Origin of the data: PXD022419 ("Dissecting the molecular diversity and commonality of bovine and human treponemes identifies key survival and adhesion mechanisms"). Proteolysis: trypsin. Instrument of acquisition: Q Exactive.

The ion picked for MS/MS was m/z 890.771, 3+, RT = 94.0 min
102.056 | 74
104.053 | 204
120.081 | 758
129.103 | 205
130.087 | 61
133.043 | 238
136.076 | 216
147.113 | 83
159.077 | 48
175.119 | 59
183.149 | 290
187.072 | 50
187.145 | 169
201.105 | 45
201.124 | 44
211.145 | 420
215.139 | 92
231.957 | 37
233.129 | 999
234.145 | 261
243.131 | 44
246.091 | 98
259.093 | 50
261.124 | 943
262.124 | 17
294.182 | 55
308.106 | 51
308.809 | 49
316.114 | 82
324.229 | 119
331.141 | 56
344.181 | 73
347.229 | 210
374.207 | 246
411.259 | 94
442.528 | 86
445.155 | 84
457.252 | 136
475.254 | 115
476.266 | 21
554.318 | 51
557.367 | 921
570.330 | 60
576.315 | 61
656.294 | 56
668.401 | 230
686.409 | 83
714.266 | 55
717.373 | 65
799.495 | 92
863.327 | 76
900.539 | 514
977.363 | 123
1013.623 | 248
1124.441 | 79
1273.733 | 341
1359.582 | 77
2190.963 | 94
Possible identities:
  VGEEEGMMNFC(+57.02)IPYITIEPIISK - 99%
Mods: carbamidomethylation on C11; Elemental formula: C119H188N26O37S3; Theoretical neutral mass: 2669.2791 Da; Backbone bonds with an ion: 12 of 22; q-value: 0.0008; From protein: Flagellar motor switch protein FliM (HMPREF9195_01568, A0AA87NQV9); Residues: 206-228
Peaks accounted for: int(PY-CO) = 233.129; int(PY) = 261.124; y5 = 557.367; immonium F = 120.081; y8 = 900.539; int(IP) = 211.145; y11 = 1273.733; int(IP-CO) = 183.149; y2 = 234.145; y9 = 1013.623; int(IPY) = 374.207; immonium C(cam) = 133.043; y6-H2O = 668.401; immonium Y = 136.076; y3 = 347.229; a2 = 129.103; immonium M = 104.053; int(IT-CO) = 187.145; b9 = 977.363; int(PII) = 324.229; int(PYIT) = 475.254; int(MN) = 246.091; int(PIIS) = 411.259; y7 = 799.495; int(IT) = 215.139; int(GEEE) = 445.155; y6 = 686.409; y1 = 147.113; int(GEE) = 316.114; b10 = 1124.441; b8 = 863.327; immonium E = 102.056; int(TIE) = 344.181; y1-NH3 = 130.087; int(FC(+57.02)) = 308.106; int(GE) = 187.072; int(EE) = 259.093; int(GE-CO) = 159.077; int(IS) = 201.124